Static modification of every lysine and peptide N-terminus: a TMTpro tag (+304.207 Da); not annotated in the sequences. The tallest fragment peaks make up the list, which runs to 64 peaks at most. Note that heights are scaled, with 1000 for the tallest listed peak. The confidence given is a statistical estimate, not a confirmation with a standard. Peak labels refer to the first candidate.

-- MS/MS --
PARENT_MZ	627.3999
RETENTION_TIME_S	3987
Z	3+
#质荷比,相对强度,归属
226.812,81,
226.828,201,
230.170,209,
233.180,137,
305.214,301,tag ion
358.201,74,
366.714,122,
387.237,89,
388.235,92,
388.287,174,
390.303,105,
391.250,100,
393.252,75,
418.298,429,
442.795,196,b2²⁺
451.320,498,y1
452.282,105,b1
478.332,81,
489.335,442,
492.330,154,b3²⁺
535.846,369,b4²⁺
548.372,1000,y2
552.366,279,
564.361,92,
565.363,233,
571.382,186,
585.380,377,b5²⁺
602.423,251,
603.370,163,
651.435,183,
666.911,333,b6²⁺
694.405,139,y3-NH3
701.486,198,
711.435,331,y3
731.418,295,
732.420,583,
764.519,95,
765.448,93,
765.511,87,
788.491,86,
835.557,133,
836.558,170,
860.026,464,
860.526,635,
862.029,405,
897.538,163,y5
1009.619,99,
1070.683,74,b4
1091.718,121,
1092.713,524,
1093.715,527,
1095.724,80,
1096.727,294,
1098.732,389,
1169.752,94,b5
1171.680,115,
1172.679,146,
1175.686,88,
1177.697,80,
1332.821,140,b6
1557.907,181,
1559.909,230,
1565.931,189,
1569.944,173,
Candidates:
1. FKVSVYPK: 99%
Calculated mass: 1879.1753 Da; Bonds covered: 7 of 7; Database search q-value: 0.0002; Taxon: Bdellovibrio bacteriovorus; Precursor neutral mass: 1879.178 Da; Order not fixed by the main ion series: none

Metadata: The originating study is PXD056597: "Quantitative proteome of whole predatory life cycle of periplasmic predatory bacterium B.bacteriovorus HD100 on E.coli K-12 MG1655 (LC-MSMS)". This one is from Bdellovibrio bacteriovorus HD100. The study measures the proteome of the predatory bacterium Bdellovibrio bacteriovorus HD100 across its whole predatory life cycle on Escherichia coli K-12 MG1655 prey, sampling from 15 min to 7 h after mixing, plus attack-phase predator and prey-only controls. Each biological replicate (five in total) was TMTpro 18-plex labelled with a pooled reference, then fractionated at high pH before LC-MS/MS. Conditions of this sample: strain: HD100 and K-12 MG1655; material: cell pellet; genotype: wild type; medium: Ca/HEPES buffer. Digestion protease: trypsin. Data acquired on Orbitrap Fusion Lumos.